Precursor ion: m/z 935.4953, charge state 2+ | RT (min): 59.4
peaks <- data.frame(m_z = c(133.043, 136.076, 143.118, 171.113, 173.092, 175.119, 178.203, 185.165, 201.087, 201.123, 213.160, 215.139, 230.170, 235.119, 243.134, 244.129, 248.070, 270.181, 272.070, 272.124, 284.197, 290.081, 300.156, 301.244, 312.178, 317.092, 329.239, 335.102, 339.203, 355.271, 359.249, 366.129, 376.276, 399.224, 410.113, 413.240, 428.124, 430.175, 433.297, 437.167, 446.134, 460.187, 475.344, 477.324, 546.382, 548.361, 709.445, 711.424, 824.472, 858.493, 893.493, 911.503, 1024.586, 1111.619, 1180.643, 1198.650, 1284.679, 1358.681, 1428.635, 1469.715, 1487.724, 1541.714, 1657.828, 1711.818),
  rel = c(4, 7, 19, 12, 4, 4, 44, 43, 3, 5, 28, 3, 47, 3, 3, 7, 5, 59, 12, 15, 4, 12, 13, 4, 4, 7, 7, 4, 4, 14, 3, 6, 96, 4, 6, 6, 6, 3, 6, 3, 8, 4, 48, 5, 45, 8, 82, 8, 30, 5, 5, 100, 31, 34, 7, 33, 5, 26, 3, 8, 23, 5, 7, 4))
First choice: VIGIEC(cam)SSISDYAVK(tmt)
P(correct): 0.99
Mods: carbamidomethylation on C6 and a TMT 6/10/11-plex tag on K15 | Theoretical neutral mass: 1868.9757 Da | Precursor error: +0.2 ppm | Explained intensity: 82% | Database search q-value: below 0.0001 | From protein: Protein arginine N-methyltransferase 1 (Prmt1, Q9JIF0)
Marked peaks:
m/z 376.276: y1+
m/z 475.344: y2+
m/z 546.382: y3+
m/z 709.445: y4+
m/z 824.472: y5+
m/z 911.503: y6+
m/z 1024.586: y7+
m/z 1111.619: y8+
m/z 1198.650: y9+
m/z 1358.681: y10+
m/z 1487.724: y11+
m/z 1657.828: y13+
m/z 213.160: b2+
m/z 270.181: b3+
m/z 359.249: y1-NH3+
m/z 893.493: y6-H2O+
m/z 1180.643: y9-H2O+
m/z 1469.715: y11-H2O+
m/z 185.165: a2+
m/z 143.118: IG-CO internal
m/z 171.113: IG internal
m/z 201.123: SI internal
m/z 215.139: IE-CO internal
m/z 243.134: IE internal
m/z 248.070: C(cam)S internal
m/z 272.070: EC(cam)-H2O internal
m/z 284.197: IGI internal
m/z 290.081: EC(cam) internal
m/z 300.156: GIE internal
m/z 317.092: C(cam)SS-H2O internal
m/z 335.102: C(cam)SS internal
m/z 366.129: SDY internal
m/z 413.240: IGIE internal
m/z 437.167: SDYA internal
m/z 460.187: GIEC(cam) internal
m/z 133.043: immonium C(cam)
m/z 136.076: immonium Y
m/z 230.170: tag ion

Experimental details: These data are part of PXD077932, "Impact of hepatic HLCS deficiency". Organism of origin: Mus musculus. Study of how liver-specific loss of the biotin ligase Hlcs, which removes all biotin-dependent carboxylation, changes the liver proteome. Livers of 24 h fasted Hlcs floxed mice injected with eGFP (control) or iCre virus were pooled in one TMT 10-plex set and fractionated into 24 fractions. The peptides result from digestion with trypsin. MS instrument: Orbitrap Fusion Lumos | fragmentation: HCD.